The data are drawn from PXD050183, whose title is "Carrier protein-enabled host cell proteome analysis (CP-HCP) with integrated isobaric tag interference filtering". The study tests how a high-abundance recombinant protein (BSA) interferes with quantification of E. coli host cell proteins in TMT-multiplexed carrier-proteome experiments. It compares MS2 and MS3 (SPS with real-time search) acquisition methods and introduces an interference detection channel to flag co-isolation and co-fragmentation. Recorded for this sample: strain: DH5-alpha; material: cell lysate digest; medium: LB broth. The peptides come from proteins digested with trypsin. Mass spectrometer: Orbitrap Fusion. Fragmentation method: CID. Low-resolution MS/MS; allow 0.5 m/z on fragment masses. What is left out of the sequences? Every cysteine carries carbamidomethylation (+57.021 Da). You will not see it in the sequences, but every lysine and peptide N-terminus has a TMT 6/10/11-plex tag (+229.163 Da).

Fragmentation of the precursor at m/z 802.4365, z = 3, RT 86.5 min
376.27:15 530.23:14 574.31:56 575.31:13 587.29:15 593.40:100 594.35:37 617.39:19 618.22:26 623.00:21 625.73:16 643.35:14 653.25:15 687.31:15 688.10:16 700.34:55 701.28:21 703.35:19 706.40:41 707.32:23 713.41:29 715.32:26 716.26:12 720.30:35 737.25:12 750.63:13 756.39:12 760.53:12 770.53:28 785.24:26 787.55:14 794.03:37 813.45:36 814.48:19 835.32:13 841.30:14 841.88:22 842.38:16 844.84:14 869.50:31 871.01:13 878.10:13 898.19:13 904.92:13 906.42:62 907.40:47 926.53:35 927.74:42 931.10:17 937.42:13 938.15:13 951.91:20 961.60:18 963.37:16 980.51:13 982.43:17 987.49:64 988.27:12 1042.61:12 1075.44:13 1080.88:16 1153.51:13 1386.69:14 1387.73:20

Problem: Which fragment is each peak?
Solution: 593.40 is y5+, 906.42 is y8+, 700.34 is b5+, 706.40 is y6+, 794.03 is b13++, 594.35 is y5+ iso1, 813.45 is b6+, 926.53 is b7+, 707.32 is y6+ iso1, 701.28 is b5+ iso1, 814.48 is b6+ iso1, 1080.88 is b18++, 587.29 is b4+, 1386.69 is b11+, 750.63 is b12++, 898.19 is b15-H2O++

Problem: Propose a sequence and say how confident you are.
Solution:
  DAGNIIIDDDDISLLPLHAR 99%

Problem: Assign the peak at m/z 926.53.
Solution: At m/z 926.53: b7+, corresponding to the first 7 residues (DAGNIII), charge 1+.

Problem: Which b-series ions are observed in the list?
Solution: b4, b5, b6, b7, b11, b12, b13 and b18.